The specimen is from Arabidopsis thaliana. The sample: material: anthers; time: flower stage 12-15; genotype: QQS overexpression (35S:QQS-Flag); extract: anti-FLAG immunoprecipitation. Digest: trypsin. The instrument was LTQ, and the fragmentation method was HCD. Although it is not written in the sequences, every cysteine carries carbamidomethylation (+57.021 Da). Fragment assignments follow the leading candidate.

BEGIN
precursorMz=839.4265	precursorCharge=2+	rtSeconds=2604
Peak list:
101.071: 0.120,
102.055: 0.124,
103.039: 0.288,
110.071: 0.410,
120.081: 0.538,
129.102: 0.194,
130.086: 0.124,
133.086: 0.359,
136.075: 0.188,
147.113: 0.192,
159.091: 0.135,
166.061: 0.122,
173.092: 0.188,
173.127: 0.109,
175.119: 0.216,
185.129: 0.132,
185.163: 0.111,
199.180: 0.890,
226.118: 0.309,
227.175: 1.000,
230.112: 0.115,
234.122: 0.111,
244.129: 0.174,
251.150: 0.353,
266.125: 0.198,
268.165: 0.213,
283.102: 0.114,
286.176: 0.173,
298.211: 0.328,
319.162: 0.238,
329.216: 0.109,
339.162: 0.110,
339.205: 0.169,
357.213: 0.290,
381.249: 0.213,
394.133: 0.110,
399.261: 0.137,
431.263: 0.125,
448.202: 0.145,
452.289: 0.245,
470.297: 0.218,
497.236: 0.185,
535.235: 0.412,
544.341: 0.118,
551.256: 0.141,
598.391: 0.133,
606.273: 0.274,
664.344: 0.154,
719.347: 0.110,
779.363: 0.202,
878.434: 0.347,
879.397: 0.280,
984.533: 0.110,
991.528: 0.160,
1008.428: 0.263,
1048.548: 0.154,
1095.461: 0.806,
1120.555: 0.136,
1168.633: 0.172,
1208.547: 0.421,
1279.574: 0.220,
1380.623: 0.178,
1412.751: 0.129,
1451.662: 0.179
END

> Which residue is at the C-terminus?
That is lysine (K).

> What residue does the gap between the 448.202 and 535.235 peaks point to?
The peaks are 87.033 apart, matching serine (S) with residue mass 87.032.

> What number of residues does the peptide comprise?
Residues: 16.

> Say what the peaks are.
147.113 y1 +K; 319.162 y3 +GD; 448.202 y4 +E; 535.235 y5 +S; 606.273 y6 +A; 719.347 y7 +L; 879.397 y8 +C; 1008.428 y9 +E; 1095.461 y10 +S; 1208.547 y11 +L; 1279.574 y12 +A; 1380.623 y13 +T; 1451.662 y14 +A; 227.175 b2 +LL; 298.211 b3 +A; 399.261 b4 +T; 470.297 b5 +A; 129.102 y1-H2O; 130.086 y1-NH3; 244.129 y2-H2O; 381.249 b4-H2O; 452.289 b5-H2O; 199.180 a2; 173.092 AT internal; 185.129 LA internal; 268.165 LAT-H2O internal; 286.176 LAT internal; 357.213 LATA internal; 102.055 immonium E

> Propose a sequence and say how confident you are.
LLATALSECLASEGDK
Assignment confidence: near certain

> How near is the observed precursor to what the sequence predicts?
Since the calculated m/z is 839.4218, the error works out to +5.6 ppm.

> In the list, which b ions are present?
b2, b3, b4 and b5.

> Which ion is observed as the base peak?
You are looking at b2 at m/z 227.175, which corresponds to the first 2 residues (LL), charge 1+.